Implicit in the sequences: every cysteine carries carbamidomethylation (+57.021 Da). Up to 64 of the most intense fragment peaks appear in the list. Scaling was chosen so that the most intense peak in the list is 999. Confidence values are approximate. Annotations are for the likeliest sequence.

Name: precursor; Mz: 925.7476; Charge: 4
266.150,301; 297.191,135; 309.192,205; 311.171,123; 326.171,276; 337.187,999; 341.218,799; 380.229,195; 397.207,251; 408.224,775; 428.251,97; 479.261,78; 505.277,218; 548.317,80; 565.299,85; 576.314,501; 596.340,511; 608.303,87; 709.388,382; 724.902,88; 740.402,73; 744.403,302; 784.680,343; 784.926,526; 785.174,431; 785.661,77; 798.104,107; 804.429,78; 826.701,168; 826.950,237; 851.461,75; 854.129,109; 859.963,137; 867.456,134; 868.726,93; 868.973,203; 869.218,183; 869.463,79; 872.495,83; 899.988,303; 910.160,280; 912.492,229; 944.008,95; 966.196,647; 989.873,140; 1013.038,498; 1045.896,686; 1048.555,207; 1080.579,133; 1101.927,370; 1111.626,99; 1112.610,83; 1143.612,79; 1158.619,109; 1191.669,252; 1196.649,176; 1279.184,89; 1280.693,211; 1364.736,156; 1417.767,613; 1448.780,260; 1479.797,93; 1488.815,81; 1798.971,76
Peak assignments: 266.150 [internal PAP]; 297.191 [internal PAK]; 311.171 [internal APAA]; 326.171 [b3]; 337.187 [internal PAPA]; 341.218 [y3]; 397.207 [b4]; 408.224 [internal PAPAA]; 428.251 [y4]; 479.261 [internal PAAAAP]; 505.277 [internal PAPAPA]; 565.299 [b6]; 596.340 [y6]; 709.388 [y14²⁺]; 798.104 [y25³⁺]; 804.429 [b9]; 851.461 [y18²⁺]; 854.129 [y27³⁺]; 867.456 [y9]; 868.726 [y38⁴⁺]; 868.973 [y38⁴⁺ M+1]; 869.218 [y38⁴⁺ M+2]; 869.463 [y38⁴⁺ M+3]; 899.988 [y19²⁺]; 910.160 [y29³⁺]; 966.196 [y31³⁺]; 989.873 [y32³⁺]; 1013.038 [y21²⁺]; 1045.896 [y34³⁺]; 1048.555 [y22²⁺]; 1101.927 [y36³⁺]; 1112.610 [y23²⁺]; 1191.669 [y12]; 1196.649 [y25²⁺]; 1280.693 [y27²⁺]; 1364.736 [y29²⁺]; 1417.767 [y14]; 1448.780 [y31²⁺]; 1479.797 [b33-NH3²⁺]; 1488.815 [y15]; 1798.971 [y19]
Suggested sequence: VEPAPAPAAPAPAPAPAKAPEPAAAAPEPVKAAEPASPPK
Confidence in the match: almost certain
Calculated mass: 3698.9672 Da
Precursor mass error: -1.6 ppm
Intensity explained: 72%
Cleavages seen: 21 of 39
Order taken from the database: V1-E2, P5-A6, P7-A8, P10-A11, P12-A13, P14-A15, P16-A17, P20-E21, P27-E28, P29-K31, A32-E34, P35-A36, P38-K40

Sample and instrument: This one is from Caulobacter vibrioides. Conditions of this sample: strain: NA1000 derivative; material: cells; extract: anti-FLAG co-immunoprecipitation after formaldehyde crosslinking. Digestion protease: trypsin. Precursors were fragmented using HCD; instrument: Q Exactive Plus.